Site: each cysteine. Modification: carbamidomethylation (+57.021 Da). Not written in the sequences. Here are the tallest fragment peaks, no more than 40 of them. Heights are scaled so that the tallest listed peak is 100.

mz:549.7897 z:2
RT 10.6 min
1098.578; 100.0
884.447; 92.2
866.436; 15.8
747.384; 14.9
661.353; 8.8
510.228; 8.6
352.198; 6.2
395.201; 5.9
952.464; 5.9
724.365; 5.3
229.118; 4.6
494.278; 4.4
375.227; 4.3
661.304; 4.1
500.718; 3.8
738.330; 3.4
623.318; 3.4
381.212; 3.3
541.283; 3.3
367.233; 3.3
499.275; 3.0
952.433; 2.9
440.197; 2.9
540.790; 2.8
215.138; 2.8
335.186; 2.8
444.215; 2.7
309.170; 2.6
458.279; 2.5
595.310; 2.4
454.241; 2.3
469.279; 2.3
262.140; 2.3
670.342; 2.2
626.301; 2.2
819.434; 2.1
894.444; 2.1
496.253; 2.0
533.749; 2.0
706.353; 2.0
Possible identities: {"TIHSGLDIDK": "99%"}
Precursor mass error: -6.2 ppm | Intensity explained: 79% | Backbone bonds with an ion: 7 of 9 | Precursor neutral mass: 1097.565 Da | Order taken from the database: S4-G5, L6-D7
Interpreted peaks:
ion	m/z
b2	215.14
int LD	229.12
y2	262.14
b3	352.20
y3	375.23
int IHSG	395.20
b5	496.25
y9^2	499.28
p-H2O^2	540.79
p-NH3^2	541.28
b7-H2O	706.35
b7	724.37
y7	747.38
b8-H2O	819.43
y8-H2O	866.44
y8	884.45
b9	952.46
p	1098.58

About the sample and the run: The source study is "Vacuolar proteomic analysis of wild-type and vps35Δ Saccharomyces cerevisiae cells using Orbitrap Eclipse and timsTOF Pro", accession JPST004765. The material is from Saccharomyces cerevisiae. The digesting enzyme was trypsin.